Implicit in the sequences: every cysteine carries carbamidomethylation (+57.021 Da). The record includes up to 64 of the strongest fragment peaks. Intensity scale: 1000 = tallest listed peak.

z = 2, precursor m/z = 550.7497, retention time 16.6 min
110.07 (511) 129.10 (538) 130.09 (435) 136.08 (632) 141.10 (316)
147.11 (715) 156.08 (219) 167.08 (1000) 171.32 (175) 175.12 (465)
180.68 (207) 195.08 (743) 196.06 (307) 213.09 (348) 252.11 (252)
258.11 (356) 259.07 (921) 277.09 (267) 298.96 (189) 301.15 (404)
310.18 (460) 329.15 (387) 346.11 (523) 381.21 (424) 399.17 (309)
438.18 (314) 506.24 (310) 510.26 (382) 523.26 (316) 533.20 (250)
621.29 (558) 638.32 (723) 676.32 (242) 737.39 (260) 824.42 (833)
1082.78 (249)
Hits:
#1 EM(ox)SVQEAYK (confidence 99%)
Formula: C46H73N11O18S
Theoretical neutral mass: 1099.4856 Da
Mass error: -0.7 ppm
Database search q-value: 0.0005
From protein: Desmoplakin (DSP, P15924)
Protein positions: 2476-2484
Organism: Homo sapiens
Measured neutral mass: 1099.485 Da
Ion assignments: [(129.10, "y1-H2O"), (130.09, "y1-NH3"), (136.08, "immonium Y"), (147.11, "y1"), (213.09, "b2-CH4SO"), (258.11, "int. QE"), (259.07, "b2-H2O"), (277.09, "b2"), (310.18, "y2"), (329.15, "int. QEA"), (346.11, "b3-H2O"), (381.21, "y3"), (510.26, "y4"), (621.29, "y5-NH3"), (638.32, "y5"), (824.42, "y7")]

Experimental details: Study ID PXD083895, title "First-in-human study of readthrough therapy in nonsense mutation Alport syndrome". Species of origin: Homo sapiens. Recorded for this sample: material: laser-microdissected glomeruli from FFPE kidney biopsy. Protease for the digest: trypsin. The mass spectrometer used was Orbitrap Fusion Lumos, with HCD as the fragmentation method.